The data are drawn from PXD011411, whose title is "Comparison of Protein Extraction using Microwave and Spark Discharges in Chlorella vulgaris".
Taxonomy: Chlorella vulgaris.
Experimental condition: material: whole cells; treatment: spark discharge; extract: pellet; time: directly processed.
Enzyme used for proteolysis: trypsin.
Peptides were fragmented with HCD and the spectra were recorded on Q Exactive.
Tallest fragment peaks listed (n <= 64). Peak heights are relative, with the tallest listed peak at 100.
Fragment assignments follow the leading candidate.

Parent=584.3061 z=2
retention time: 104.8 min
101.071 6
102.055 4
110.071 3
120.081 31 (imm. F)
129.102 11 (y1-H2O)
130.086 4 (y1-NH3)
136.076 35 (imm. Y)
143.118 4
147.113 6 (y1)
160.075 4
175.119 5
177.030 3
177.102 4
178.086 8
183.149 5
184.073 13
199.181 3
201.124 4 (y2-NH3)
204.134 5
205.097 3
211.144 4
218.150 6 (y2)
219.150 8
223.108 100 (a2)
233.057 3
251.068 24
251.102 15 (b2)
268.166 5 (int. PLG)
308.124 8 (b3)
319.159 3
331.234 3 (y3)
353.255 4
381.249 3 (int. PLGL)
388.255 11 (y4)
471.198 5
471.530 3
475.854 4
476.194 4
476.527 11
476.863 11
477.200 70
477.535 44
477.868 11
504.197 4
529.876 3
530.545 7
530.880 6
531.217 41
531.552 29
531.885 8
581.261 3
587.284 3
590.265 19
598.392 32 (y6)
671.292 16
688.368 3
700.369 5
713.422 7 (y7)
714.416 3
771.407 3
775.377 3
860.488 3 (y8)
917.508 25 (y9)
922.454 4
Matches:
  SYGFDPLGLAK (0.99)
Modifications: none | Theoretical neutral mass: 1166.5972 Da | Error: +0.4 ppm | Bond coverage: 8 of 10 | Precursor neutral mass: 1166.598 Da | Stretches of unproven order: S1-Y2, P6-L7